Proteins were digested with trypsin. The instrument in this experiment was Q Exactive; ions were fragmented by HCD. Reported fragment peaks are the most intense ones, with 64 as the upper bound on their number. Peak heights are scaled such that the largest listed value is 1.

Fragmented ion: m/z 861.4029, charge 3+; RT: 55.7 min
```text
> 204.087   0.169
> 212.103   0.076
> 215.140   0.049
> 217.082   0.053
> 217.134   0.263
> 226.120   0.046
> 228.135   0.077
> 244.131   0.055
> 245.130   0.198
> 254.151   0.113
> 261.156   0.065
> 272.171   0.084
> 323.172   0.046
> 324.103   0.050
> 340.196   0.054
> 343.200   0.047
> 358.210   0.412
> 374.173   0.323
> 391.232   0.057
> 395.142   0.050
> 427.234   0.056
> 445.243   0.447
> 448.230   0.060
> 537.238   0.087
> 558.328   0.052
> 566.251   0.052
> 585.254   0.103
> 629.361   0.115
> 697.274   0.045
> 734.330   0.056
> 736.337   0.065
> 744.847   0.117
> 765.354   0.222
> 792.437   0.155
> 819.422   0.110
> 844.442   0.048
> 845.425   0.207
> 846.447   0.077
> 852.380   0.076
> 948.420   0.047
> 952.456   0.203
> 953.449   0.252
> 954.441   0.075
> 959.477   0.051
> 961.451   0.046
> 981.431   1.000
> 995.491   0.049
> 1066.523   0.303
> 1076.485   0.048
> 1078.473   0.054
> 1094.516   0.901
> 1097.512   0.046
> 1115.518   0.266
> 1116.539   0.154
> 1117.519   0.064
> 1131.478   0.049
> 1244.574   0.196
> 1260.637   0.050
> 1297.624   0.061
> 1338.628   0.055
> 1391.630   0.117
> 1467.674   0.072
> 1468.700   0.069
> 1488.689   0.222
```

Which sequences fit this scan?
RYQTTDSELPFEYC[Carbamidomethyl]YALSPNK - 0.99

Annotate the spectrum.
mz,ion
981.431,b8
1094.516,b9
445.243,y4
358.210,y3
374.173,b6-H2O++
1066.523,a9
1115.518,y9
217.134,int. PF-CO
765.354,b6
1488.689,y12
952.456,y8
245.130,int. PF
1244.574,y10
792.437,y7
744.847,y12++
1391.630,y11
629.361,y6
537.238,int. PFEY
852.380,b7
212.103,int. PN
1467.674,b12
261.156,y2
736.337,y12-NH3++
448.230,b3
734.330,b12++
427.234,y4-H2O
244.131,y2-NH3
1338.628,b11
340.196,y3-H2O
217.082,int. TD
558.328,y5
395.142,int. C[Carbamidomethyl]YA
324.103,int. YC[Carbamidomethyl]
1076.485,b9-H2O
1097.512,y9-H2O

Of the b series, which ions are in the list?
b3, b6, b7, b8, b9, b11 and b12.

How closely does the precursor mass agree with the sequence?
The m/z calculates to 861.4004, so the error is +2.9 ppm.

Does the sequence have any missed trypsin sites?
Missed after R1; count 1.